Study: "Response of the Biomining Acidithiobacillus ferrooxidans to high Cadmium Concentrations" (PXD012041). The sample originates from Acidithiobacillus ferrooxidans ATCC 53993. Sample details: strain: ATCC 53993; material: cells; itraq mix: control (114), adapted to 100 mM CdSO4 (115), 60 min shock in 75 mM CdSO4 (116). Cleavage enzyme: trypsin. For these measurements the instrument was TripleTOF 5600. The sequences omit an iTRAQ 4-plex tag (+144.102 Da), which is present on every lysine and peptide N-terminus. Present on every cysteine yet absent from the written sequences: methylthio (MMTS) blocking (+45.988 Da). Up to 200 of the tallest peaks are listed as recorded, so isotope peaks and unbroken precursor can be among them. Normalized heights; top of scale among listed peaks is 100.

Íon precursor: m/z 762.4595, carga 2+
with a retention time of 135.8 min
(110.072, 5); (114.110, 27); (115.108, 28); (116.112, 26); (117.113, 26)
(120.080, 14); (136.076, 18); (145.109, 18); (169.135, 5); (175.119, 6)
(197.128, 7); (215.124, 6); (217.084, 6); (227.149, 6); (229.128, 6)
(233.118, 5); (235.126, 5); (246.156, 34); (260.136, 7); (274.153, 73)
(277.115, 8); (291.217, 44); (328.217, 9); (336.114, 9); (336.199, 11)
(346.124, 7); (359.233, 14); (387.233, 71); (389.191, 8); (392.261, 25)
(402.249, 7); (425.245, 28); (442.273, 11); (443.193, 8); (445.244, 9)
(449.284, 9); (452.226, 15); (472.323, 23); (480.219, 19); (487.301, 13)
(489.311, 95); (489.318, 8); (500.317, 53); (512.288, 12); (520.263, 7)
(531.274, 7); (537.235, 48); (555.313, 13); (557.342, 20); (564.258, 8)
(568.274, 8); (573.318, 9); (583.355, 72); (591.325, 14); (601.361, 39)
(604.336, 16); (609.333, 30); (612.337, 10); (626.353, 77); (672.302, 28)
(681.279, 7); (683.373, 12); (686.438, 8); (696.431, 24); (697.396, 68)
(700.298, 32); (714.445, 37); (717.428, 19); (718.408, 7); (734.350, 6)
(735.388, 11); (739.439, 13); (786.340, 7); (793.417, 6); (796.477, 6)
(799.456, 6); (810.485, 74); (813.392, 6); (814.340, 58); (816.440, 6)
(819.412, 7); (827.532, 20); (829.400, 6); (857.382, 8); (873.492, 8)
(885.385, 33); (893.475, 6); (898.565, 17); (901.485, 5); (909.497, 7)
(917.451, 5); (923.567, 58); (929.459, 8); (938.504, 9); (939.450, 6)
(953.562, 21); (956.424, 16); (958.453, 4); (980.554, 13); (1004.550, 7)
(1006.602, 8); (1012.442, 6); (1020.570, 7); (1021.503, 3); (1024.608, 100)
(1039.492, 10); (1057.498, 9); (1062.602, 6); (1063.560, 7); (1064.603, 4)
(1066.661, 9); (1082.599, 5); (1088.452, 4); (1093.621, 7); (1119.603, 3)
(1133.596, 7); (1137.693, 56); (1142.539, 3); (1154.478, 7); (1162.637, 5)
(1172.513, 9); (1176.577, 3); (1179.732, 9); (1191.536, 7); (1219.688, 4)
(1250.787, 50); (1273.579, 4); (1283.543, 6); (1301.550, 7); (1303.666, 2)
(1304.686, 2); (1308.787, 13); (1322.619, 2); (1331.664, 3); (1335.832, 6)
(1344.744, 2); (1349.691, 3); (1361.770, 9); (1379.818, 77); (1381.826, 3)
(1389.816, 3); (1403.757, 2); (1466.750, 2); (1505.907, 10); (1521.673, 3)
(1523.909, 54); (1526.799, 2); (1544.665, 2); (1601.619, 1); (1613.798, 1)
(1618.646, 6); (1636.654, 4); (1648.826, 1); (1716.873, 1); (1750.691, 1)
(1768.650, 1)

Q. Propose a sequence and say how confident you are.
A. ELLTLLAPSPVRA (high, 99%)

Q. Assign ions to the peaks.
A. 246.156 y2, 442.273 y4, 626.353 y6, 697.396 y7, 810.485 y8, 923.567 y9, 1024.608 y10, 1137.693 y11, 1250.787 y12, 274.153 b1, 387.233 b2, 500.317 b3, 601.361 b4, 714.445 b5, 827.532 b6, 898.565 b7, 1179.732 b10, 229.128 y2-NH3, 425.245 y4-NH3, 512.288 y5-NH3, 609.333 y6-NH3, 1006.602 y10-H2O, 583.355 b4-H2O, 696.431 b5-H2O, 359.233 a2, 472.323 a3, 197.128 internal PV, 145.109 tag ion, 114.110 tag reporter, 115.108 tag reporter, 116.112 tag reporter, 117.113 tag reporter

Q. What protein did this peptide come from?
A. 1-deoxy-D-xylulose-5-phosphate synthase (dxs, A0A2W1KL12), residues 612 to 624.

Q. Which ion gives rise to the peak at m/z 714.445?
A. m/z 714.445, ion b5, the first 5 residues (ELLTL), charge 1+.

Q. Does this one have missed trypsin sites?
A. Cleavage was missed after R12, for a total of 1.

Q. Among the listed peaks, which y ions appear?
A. y2, y4, y6, y7, y8, y9, y10, y11 and y12.